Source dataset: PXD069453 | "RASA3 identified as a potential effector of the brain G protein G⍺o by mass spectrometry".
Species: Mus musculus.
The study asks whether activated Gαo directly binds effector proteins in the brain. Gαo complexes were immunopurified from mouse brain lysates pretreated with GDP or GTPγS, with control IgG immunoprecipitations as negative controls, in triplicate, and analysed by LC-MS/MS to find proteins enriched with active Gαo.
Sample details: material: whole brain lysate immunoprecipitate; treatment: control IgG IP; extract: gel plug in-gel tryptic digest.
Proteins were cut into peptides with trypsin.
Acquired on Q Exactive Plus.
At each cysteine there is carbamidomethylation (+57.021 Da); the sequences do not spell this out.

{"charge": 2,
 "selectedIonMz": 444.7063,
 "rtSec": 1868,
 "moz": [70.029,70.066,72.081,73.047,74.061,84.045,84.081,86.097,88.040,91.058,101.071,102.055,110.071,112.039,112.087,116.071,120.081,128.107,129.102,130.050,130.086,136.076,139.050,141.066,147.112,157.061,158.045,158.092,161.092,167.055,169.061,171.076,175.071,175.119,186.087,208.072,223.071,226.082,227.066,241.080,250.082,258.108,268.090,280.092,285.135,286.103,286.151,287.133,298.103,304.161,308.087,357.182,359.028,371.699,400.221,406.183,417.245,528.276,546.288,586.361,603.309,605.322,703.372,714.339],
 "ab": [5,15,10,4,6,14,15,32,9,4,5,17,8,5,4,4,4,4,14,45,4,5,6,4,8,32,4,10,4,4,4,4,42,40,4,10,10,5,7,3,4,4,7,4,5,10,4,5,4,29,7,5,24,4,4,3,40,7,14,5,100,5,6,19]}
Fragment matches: {"y1": 175.119, "y2": 304.161, "y3": 417.245, "y4": 546.288, "y5": 603.309, "b1": 158.045, "b2": 286.103, "y1-NH3": 158.092, "y2-H2O": 286.151, "y2-NH3": 287.133, "y3-NH3": 400.221, "y4-H2O": 528.276, "y6-NH3": 714.339, "y6-H2O++": 357.182, "b2-H2O": 268.090, "a1": 130.050, "a2": 258.108, "internal QG": 186.087, "imm. E-H2O": 84.045, "imm. L/I": 86.097, "imm. D": 88.040, "imm. Q": 101.071, "imm. E": 102.055, "imm. R-NH3": 112.087}
Matches:
#1 [Acetyl]-DQGELER [90%]
Molecular formula: C35H57N11O16
Precursor error: -0.5 ppm
Share of listed intensity explained: 57%
Backbone bonds with an ion: 6 of 6
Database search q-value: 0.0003
From protein: Myosin-9 (Myh9, Q8VDD5)
Species: Mus musculus
Measured neutral mass: 887.398 Da
Order not shown by the fragments: none